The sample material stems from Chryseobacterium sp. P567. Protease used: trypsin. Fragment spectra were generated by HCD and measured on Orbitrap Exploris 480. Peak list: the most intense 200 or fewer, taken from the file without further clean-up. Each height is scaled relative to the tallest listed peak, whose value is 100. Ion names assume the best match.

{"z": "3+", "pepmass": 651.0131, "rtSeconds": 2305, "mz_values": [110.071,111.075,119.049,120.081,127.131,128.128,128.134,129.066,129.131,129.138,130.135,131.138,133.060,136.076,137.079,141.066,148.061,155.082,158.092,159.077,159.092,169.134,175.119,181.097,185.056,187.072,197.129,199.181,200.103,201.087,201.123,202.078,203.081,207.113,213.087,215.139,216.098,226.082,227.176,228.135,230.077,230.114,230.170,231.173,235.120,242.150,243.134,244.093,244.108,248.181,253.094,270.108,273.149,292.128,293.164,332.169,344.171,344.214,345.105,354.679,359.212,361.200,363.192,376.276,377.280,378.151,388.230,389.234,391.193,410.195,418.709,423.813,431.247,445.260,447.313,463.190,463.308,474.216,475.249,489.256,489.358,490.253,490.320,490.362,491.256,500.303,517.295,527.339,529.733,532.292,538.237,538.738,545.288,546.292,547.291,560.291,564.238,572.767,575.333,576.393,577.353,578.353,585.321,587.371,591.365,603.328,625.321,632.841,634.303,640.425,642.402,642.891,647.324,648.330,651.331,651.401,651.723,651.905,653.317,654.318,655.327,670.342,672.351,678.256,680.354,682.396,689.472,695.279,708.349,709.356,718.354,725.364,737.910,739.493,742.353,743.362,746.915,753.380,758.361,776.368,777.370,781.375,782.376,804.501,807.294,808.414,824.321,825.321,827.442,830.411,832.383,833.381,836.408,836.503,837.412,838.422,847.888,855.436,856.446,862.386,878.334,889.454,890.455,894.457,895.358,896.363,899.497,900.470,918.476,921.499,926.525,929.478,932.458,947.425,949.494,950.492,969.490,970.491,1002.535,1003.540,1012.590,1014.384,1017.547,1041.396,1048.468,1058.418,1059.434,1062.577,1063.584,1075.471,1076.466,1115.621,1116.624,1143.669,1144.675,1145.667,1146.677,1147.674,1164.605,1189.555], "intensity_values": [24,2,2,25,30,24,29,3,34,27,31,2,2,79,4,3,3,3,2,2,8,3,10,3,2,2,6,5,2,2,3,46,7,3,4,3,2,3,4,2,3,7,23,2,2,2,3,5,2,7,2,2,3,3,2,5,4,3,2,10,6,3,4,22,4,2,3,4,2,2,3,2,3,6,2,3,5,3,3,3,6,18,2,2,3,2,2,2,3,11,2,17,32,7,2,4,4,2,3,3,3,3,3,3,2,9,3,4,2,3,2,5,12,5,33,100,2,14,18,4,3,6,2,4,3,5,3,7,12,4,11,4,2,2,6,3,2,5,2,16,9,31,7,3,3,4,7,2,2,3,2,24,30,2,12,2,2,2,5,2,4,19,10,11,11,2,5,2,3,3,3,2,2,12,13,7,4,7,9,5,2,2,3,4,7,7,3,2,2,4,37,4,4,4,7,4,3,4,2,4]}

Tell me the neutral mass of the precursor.
Take the m/z, subtract 1.00728, multiply what remains by 3, and you get 1950.017 Da.

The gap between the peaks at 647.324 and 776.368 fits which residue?
The spacing of 129.044 matches glutamate (E), whose residue mass is 129.043.

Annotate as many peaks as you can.
175.119 [y1] | 361.200 [y2] | 489.256 [y3] | 560.291 [y4] | 647.324 [y5] | 776.368 [y6] | 889.454 [y7] | 1002.535 [y8] | 1115.621 [y9] | 344.214 [b1] | 431.247 [b2] | 545.288 [b3] | 708.349 [b4] | 836.408 [b5] | 949.494 [b6] | 1062.577 [b7] | 158.092 [y1-NH3] | 344.171 [y2-NH3] | 758.361 [y6-H2O] | 932.458 [b6-NH3] | 517.295 [a3] | 680.354 [a4] | 808.414 [a5] | 921.499 [a6] | 136.076 [imm. Y] | 159.092 [imm. W] | 230.170 [tag ion] | 127.131 [reporter] | 128.128 [reporter] | 128.134 [reporter] | 129.131 [reporter] | 129.138 [reporter] | 130.135 [reporter] | 131.138 [reporter] | 137.079 [imm. Y 13C] | 231.173 [tag ion 13C] | 546.292 [b3 13C] | 547.291 [b3 13C2] | 648.330 [y5 13C] | 709.356 [b4 13C] | 777.370 [y6 13C] | 837.412 [b5 13C] | 838.422 [b5 13C2] | 890.455 [y7 13C] | 950.492 [b6 13C] | 1003.540 [y8 13C] | 1063.584 [b7 13C] | 1116.624 [y9 13C]

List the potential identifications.
(tmt)-NSNYQLLLESAQWR - 0.99

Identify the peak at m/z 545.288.
You are looking at b3 at m/z 545.288, which corresponds to the first 3 residues (NSN), charge 1+.

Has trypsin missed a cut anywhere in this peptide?
None.